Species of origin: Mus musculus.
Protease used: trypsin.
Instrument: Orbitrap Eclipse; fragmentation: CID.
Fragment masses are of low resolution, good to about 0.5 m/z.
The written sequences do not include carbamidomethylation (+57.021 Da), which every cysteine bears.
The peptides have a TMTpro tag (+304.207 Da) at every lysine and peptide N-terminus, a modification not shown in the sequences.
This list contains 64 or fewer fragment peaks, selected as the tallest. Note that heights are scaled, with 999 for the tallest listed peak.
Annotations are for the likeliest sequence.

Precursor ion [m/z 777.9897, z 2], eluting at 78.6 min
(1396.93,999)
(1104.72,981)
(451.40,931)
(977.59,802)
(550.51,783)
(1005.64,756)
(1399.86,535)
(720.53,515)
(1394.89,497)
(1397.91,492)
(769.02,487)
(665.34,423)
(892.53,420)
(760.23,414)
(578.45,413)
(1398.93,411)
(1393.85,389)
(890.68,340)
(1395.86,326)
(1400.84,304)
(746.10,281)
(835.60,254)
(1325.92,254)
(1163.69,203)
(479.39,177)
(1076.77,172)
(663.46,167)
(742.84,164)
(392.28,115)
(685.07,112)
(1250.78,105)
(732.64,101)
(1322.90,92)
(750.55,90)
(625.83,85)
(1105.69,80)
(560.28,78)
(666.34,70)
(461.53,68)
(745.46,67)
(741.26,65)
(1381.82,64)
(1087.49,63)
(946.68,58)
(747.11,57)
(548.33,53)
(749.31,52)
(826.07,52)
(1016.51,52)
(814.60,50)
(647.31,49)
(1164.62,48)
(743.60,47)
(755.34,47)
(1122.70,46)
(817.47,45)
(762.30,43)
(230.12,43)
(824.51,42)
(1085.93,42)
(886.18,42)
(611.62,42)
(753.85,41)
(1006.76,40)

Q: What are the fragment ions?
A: 392.28 -> b1, 451.40 -> y1, 479.39 -> b2, 550.51 -> y2 or a3, 560.28 -> b3-H2O, 578.45 -> b3, 647.31 -> b4-H2O, 663.46 -> y3, 665.34 -> b4, 666.34 -> b4+i, 720.53 -> y4, 750.55 -> a5, 769.02 -> precursor-H2O^2, 817.47 -> b6-H2O, 835.60 -> b6, 890.68 -> y6, 892.53 -> b7, 977.59 -> y7, 1005.64 -> b8, 1006.76 -> b8+i, 1076.77 -> y8, 1104.72 -> b9, 1105.69 -> b9+i, 1163.69 -> y9, 1164.62 -> y9+i

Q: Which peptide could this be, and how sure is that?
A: SSVSLGGIVK [99%]

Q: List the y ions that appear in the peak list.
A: y1, y3, y4, y6, y7, y8 and y9.